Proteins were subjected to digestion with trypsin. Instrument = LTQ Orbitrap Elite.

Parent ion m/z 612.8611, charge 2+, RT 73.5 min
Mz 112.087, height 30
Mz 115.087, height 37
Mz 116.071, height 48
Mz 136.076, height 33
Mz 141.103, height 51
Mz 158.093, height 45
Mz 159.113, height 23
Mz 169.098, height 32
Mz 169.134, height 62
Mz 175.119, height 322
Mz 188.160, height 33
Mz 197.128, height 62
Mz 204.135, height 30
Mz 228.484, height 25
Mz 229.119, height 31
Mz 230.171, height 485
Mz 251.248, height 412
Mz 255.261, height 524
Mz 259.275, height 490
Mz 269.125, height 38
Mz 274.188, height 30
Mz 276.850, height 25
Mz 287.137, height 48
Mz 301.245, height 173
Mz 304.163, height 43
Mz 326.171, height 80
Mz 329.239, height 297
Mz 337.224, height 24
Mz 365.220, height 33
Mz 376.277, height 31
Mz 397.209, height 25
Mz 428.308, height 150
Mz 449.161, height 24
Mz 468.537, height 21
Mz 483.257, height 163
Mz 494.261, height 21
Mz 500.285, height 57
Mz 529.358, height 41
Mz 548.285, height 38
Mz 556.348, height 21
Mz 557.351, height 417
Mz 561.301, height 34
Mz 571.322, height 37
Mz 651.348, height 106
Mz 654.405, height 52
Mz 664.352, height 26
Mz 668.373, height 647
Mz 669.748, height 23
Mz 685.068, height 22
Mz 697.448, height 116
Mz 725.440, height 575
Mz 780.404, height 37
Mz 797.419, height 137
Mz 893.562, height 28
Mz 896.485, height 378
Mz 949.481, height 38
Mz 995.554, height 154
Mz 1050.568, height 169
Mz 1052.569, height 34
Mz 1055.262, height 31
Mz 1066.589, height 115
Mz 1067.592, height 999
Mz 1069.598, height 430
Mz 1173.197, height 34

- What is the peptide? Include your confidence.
  - [+229.1629]-VVEPAPVER - 99%

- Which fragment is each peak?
  imm. R-NH3 at 112.087, internal PA-CO at 141.103, y1-NH3 at 158.093, internal PA at 169.098, internal PV-CO at 169.134, y1 at 175.119, internal PV at 197.128, internal VE at 229.119, tag ion at 230.171, y2-NH3 at 287.137, a1 at 301.245, y2 at 304.163, internal VEP at 326.171, b1 at 329.239, internal PAPV at 365.220, internal VEPA at 397.209, b2 at 428.308, y4-NH3 at 483.257, internal PAPVE at 494.261, y4 at 500.285, a3 at 529.358, b3 at 557.351, y5 at 571.322, y6-NH3 at 651.348, b4 at 654.405, y6 at 668.373, a5 at 697.448, b5 at 725.440, y7 at 797.419, y8 at 896.485

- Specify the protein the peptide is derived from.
  Uncharacterized protein (MGAL_10B071559, A0A8B6CUP4), residues 203 to 211.

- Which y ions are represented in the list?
  y1, y2, y4, y5, y6, y7 and y8.

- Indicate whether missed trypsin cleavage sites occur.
  Zero.

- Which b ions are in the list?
  b1, b2, b3, b4 and b5.